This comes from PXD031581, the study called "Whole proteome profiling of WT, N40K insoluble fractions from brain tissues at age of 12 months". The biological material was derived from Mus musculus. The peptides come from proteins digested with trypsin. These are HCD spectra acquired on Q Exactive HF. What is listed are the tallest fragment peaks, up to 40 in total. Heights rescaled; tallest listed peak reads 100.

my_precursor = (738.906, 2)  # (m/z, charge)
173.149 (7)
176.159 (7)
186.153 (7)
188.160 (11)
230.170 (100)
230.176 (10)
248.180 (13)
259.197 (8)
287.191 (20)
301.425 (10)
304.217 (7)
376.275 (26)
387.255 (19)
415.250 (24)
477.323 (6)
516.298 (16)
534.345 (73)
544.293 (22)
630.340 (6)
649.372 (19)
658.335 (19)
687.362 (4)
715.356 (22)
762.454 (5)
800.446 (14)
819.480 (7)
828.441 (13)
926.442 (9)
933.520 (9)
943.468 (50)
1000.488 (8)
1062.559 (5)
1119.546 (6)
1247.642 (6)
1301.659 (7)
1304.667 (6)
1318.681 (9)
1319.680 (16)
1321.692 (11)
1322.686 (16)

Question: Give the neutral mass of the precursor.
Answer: 1475.797 Da, obtained as 2 × (m/z − 1.00728).

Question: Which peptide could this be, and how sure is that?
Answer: (+229.16)-GQENGLDGTK(+229.16) 0.99

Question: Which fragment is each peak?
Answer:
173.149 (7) n/a
176.159 (7) n/a
186.153 (7) n/a
188.160 (11) n/a
230.170 (100) tag ion
230.176 (10) n/a
248.180 (13) n/a
259.197 (8) a1
287.191 (20) b1
301.425 (10) n/a
304.217 (7) n/a
376.275 (26) y1
387.255 (19) a2
415.250 (24) b2
477.323 (6) y2
516.298 (16) a3
534.345 (73) y3
544.293 (22) b3
630.340 (6) a4
649.372 (19) y4
658.335 (19) b4
687.362 (4) a5
715.356 (22) b5
762.454 (5) y5
800.446 (14) a6
819.480 (7) y6
828.441 (13) b6
926.442 (9) b7-NH3
933.520 (9) y7
943.468 (50) b7
1000.488 (8) b8
1062.559 (5) y8
1119.546 (6) n/a
1247.642 (6) n/a
1301.659 (7) n/a
1304.667 (6) n/a
1318.681 (9) n/a
1319.680 (16) n/a
1321.692 (11) n/a
1322.686 (16) n/a

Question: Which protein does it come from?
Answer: Ubiquitin-associated protein 2-like (Ubap2l, Q80X50), residues 152 to 161; number of other genes with the same peptide: 1.

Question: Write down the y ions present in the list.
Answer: y1, y2, y3, y4, y5, y6, y7 and y8.

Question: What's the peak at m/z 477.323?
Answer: The peak at m/z 477.323 comes from y2, that is, the last 2 residues (TK), charge 1+.